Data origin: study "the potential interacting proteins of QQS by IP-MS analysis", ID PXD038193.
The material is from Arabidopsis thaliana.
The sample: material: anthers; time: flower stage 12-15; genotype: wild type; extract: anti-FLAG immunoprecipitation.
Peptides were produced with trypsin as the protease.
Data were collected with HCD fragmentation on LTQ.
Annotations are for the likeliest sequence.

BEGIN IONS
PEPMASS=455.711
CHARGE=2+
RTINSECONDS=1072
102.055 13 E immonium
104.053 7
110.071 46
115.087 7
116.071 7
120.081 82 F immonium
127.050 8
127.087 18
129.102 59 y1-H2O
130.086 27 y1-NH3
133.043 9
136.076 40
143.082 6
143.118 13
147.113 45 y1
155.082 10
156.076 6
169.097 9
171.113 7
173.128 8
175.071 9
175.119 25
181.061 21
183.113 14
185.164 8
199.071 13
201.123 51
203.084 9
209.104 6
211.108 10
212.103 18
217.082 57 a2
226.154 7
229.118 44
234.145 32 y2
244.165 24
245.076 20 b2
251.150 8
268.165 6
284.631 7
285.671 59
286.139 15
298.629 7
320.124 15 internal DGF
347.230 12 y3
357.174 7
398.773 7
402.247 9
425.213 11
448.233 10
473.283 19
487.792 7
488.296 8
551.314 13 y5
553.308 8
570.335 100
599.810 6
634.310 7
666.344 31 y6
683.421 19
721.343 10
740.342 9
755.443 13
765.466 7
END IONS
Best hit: DEDGFLSK
Estimated confidence: 0.98
Modified residues: none | Formula: C39H59N9O16 | Calculated monoisotopic mass: 909.4080 Da | Backbone bonds with an ion: 5 of 7 | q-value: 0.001 | Protein: Probable peroxygenase 3 (PXG3, O22788) | Position in protein: 203-210